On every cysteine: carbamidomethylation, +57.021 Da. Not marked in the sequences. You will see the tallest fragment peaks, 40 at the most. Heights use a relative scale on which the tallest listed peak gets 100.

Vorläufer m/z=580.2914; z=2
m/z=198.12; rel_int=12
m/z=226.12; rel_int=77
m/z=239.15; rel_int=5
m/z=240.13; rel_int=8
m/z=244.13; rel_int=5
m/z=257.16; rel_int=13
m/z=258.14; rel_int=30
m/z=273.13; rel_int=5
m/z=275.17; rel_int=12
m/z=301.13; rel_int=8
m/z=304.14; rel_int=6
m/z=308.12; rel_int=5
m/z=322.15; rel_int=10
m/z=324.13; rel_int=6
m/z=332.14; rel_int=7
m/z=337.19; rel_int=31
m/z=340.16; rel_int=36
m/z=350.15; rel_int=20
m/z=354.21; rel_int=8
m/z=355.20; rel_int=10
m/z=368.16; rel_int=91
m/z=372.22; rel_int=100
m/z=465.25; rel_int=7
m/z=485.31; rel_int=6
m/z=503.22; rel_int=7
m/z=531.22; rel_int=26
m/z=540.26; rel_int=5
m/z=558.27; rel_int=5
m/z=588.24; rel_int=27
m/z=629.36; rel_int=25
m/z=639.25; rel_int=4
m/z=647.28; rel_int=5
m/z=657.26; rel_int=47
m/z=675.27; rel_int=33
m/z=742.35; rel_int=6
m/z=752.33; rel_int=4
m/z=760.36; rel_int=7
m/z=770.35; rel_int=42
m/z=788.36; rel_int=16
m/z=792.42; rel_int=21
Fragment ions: 275.17 is y2 +QK, 372.22 is y3 +P, 485.31 is y4 +L, 629.36 is y6 +GS, 792.42 is y7 +Y, 465.25 is y8++ +H, 368.16 is b3 +(fo)-TTH, 531.22 is b4 +Y, 588.24 is b5 +G, 675.27 is b6 +S, 788.36 is b7 +L, 257.16 is y2-H2O, 258.14 is y2-NH3, 354.21 is y3-H2O, 355.20 is y3-NH3, 350.15 is b3-H2O, 657.26 is b6-H2O, 770.35 is b7-H2O, 340.16 is a3, 503.22 is a4, 647.28 is a6, 760.36 is a7, 198.12 is internal PQ-CO, 226.12 is internal PQ, 273.13 is internal HY-CO, 301.13 is internal HY, 308.12 is internal YGS
Peptide call: (fo)-TTHYGSLPQK
Assignment confidence: 0.85
Calculated mass: 1158.5669 Da | Share of listed intensity explained: 87% | Bonds covered: 7 of 9 | From protein: Myelin basic protein (Mbp, P04370) | Stretches of unproven order: T1-T2, Q9-K10

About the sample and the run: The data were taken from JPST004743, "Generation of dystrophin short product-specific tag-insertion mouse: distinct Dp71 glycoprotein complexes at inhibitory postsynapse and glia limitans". The sample is from Mus musculus. The study built a mouse with a hemagglutinin (HA) tag inserted specifically into the short dystrophin product Dp71, to follow native Dp71 expression in the brain. Anti-HA pull-downs were used to find Dp71 binding partners in synaptic and glial complexes. The one run deposited comes from the tag-insertion (transgenic) mouse. Proteolysis: trypsin. Instrument: Q Exactive, HCD.